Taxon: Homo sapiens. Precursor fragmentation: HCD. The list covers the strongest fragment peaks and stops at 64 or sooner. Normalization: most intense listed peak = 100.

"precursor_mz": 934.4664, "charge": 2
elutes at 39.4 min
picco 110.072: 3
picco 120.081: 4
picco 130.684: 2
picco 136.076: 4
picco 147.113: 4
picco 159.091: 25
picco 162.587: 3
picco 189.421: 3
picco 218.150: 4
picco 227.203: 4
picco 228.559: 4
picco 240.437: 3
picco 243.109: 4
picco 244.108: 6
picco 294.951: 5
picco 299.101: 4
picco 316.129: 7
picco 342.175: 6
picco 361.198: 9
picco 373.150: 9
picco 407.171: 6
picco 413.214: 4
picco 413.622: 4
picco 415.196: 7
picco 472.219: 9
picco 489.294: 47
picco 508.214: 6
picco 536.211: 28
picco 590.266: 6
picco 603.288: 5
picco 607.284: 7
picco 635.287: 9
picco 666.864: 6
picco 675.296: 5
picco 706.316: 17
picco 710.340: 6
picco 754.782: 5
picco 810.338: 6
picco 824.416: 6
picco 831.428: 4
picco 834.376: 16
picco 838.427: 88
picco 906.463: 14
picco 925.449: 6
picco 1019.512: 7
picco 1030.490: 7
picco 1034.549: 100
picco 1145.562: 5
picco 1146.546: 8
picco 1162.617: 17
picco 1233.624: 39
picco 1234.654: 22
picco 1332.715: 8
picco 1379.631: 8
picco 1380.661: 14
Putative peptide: YGWEVAQPVPHDWRK (99%)
Modifications: none | Formula: C88H122N24O22 | Precursor error: +0.9 ppm | Protein: Thioredoxin reductase 2, mitochondrial (TXNRD2, Q9NNW7) | Location: 113-127 | Taxon: Homo sapiens | Measured neutral mass: 1866.918 Da | Residues whose order the peaks leave open: Y1-G2, P8-V9, P10-D12, W13-R14
Interpreted peaks:
ion	m/z
y8	1034.549
y6	838.427
y3	489.294
y10	1233.624
b4	536.211
Imm-W	159.091
b6	706.316
y9	1162.617
b7	834.376
b5	635.287
int(GWE)	373.150
int(GWEV)	472.219
y11	1332.715
b12	1379.631
int(WE)	316.129
a5	607.284
int(WEV)	415.196
b9	1030.490
b3	407.171
int(GW)	244.108
a4	508.214
prec-H2O^2	925.449
y13^2	824.416
y11^2	666.864
Imm-Y	136.076
y1	147.113
Imm-H	110.072